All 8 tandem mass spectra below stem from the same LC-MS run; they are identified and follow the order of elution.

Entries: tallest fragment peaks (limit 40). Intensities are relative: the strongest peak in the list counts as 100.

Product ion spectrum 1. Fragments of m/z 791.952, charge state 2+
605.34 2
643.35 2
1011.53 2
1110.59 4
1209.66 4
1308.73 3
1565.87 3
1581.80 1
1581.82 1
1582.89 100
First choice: LAIPSRGDNSVVVQK [probable, 90%]
Modifications: none
Bonds covered: 5 of 14
Labelled peaks: 605.34 is b12++, 643.35 is y12++, 1011.53 is b10, 1110.59 is b11, 1209.66 is b12, 1308.73 is b13, 1582.89 is parent

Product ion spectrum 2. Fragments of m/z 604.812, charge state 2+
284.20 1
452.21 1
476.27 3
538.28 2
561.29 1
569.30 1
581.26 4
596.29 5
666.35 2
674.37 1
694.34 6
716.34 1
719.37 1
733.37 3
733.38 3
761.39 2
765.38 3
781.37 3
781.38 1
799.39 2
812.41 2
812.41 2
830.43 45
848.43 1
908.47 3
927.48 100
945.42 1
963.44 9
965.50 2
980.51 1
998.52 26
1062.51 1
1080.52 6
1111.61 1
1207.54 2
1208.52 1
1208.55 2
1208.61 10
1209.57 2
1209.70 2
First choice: KDGFSLAEDVK [probable, 90%]
Modifications: none
Bonds covered: 10 of 10
Protein: DNA-binding response regulator (D1631_02335, A0A3M7LH95)
Labelled peaks: 561.29 is y5, 596.29 is parent-NH3++, 674.37 is y6, 719.37 is b7, 761.39 is y7, 848.43 is b8, 908.47 is y8, 945.42 is b9-H2O, 963.44 is b9, 965.50 is y9, 1062.51 is b10, 1080.52 is y10, 1208.61 is parent

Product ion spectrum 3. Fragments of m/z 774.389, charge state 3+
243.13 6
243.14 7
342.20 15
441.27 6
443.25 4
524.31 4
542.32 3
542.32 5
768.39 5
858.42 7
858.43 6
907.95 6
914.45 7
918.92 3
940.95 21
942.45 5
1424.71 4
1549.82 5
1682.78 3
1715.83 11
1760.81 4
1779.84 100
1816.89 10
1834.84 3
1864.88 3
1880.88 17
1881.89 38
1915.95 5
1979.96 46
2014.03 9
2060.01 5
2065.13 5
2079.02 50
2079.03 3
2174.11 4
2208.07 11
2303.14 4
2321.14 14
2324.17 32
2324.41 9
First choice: LEVVTPEEYM[Oxidation]GDIVGDLNRR [probable, 90%]
Modifications: oxidation on M10
Bonds covered: 7 of 19
Protein: Elongation factor G (fusA, A0A3M7LG00)
Labelled peaks: 243.13 is b2, 342.20 is b3, 441.27 is b4, 524.31 is b5-H2O, 542.32 is b5, 768.39 is parent-H2O+++, 940.95 is y16++, 1424.71 is y12, 1682.78 is y14, 1779.84 is y15, 1816.89 is y16-CH4SO, 1880.88 is y16, 1881.89 is y16 isotope, 1915.95 is y17-CH4SO, 1979.96 is y17, 2079.02 is y18, 2208.07 is y19, 2321.14 is parent

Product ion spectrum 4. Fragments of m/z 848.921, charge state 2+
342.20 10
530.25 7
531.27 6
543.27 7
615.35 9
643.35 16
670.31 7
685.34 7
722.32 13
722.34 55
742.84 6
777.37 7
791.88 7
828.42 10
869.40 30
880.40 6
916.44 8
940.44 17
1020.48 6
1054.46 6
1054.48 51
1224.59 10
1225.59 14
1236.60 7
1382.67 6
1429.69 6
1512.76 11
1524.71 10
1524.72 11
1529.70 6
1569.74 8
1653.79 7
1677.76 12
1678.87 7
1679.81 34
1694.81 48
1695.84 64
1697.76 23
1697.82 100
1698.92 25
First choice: LVEMGINAFPADEYK [secure, 99%]
Modifications: none
Bonds covered: 7 of 14
Protein: Lysine--tRNA ligase (lysS, A0A3M7L707)
Labelled peaks: 342.20 is b3, 615.35 is a6, 643.35 is b6, 722.34 is y6, 742.84 is y13++, 828.42 is b8, 869.40 is y7, 940.44 is y8, 1054.48 is y9, 1224.59 is y11, 1225.59 is y11 isotope

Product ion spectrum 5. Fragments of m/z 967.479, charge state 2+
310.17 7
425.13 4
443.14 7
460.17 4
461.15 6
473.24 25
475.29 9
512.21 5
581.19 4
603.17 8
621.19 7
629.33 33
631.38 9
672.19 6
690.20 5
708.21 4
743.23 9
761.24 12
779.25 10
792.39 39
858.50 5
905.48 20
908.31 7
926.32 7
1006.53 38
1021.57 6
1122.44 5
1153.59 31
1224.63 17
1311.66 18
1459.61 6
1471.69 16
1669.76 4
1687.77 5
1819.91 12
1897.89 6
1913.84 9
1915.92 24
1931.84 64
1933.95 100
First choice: NPNDATNWYNLGVLQSK [probable, 90%]
Modifications: none
Bonds covered: 6 of 16
Labelled peaks: 475.29 is y4, 512.21 is b5, 631.38 is y6, 858.50 is y8, 1021.57 is y9, 1819.91 is y16, 1933.95 is parent

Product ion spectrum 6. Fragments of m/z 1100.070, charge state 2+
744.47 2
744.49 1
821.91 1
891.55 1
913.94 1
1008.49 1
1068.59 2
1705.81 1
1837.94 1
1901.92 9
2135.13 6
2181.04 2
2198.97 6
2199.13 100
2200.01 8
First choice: AIIPVHLFGQC[Carbamidomethyl]ANM[Oxidation]EEILK [probable, 90%]
Modifications: carbamidomethylation on C11 and oxidation on M14
Bonds covered: 5 of 18
Labelled peaks: 744.47 is b7, 891.55 is b8, 913.94 is b16++, 1705.81 is y14, 1837.94 is y16-CH4SO, 1901.92 is y16, 2199.13 is parent

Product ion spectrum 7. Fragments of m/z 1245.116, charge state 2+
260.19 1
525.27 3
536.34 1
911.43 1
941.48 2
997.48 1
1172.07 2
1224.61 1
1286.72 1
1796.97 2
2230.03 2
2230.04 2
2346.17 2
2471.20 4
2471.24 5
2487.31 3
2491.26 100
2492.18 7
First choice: EFSVDDFSLYPNPAKNELYLK [probable, 90%]
Modifications: none
Bonds covered: 5 of 20
Protein: Aminopeptidase N (D1632_13225, A0A3M7L965)
Labelled peaks: 260.19 is y2, 536.34 is y4, 1172.07 is b20++, 1286.72 is y11, 1796.97 is y15, 2230.03 is b19

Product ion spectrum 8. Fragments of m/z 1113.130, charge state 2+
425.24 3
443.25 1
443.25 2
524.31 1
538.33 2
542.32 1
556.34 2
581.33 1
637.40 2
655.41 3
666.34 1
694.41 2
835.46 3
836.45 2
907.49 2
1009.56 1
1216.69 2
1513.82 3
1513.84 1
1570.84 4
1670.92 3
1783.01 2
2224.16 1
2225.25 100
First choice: IDLTIVGPEAPLVAGLKDEFK [probable, 90%]
Modifications: none
Bonds covered: 8 of 20
Protein: Phosphoribosylamine--glycine ligase (purD, A0A3M7LCL0)
Labelled peaks: 425.24 is b4-H2O, 443.25 is b4, 538.33 is b5-H2O, 556.34 is b5, 637.40 is b6-H2O, 655.41 is b6, 666.34 is y5, 694.41 is b7-H2O, 835.46 is y16++, 836.45 is y7, 907.49 is y8, 1009.56 is b10, 1216.69 is y11, 1513.82 is y14, 1570.84 is y15, 1783.01 is y17, 2225.25 is parent

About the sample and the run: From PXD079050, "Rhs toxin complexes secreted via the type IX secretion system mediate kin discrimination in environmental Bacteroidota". Organism(s): Chryseobacterium nematophagum. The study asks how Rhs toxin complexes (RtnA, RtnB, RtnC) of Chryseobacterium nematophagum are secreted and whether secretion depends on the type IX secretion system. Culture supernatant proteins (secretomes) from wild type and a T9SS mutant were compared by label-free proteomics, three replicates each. The sample: material: culture supernatant (secreted proteins); time: overnight culture; extract: TCA precipitation. Digested with trypsin. What were the spectra measured on? timsTOF HT.